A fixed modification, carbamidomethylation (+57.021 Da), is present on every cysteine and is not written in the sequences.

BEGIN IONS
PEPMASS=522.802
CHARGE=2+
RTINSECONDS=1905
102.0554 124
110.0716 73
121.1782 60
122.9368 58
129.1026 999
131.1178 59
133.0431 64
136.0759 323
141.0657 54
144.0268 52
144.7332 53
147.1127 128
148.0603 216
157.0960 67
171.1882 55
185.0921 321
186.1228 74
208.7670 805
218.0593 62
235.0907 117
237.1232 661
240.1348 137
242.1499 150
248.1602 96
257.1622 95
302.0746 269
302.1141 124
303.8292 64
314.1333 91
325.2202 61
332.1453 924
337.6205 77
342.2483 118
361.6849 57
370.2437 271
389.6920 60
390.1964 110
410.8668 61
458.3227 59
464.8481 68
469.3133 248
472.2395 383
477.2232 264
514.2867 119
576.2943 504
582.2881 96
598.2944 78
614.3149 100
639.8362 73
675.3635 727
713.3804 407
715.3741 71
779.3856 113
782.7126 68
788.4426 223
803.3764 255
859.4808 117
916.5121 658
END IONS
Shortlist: {"KGAIVVACAR": "high"}
Intensity explained: 32%
Protein match: Short-chain dehydrogenase (BSQ49_07770, A0A3Q8CA16)
Precursor neutral mass: 1043.589 Da
Annotated peaks:
| m/z | ion |
|---|---|
| 133.0431 | Imm-C(cam) |
| 186.1228 | b2 |
| 240.1348 | b3-NH3 |
| 242.1499 | internal GAI |
| 257.1622 | b3 |
| 342.2483 | a4 |
| 370.2437 | b4 |
| 469.3133 | b5 |
| 477.2232 | y4 |
| 514.2867 | prec-NH3++ |
| 576.2943 | y5 |
| 675.3635 | y6 |
| 788.4426 | y7 |
| 859.4808 | y8 |
| 916.5121 | y9 |

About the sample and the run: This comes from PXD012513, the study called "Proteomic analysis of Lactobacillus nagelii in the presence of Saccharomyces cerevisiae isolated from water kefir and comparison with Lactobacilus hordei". Recorded for this sample: organism: Liquorilactobacillus hordei; strain: TMW 1.1822; material: whole culture cells; treatment: none (single culture); time: 10 hour; medium: water kefir medium. Digestion: trypsin. The mass spectrometer used was Q Exactive HF, with HCD as the fragmentation method.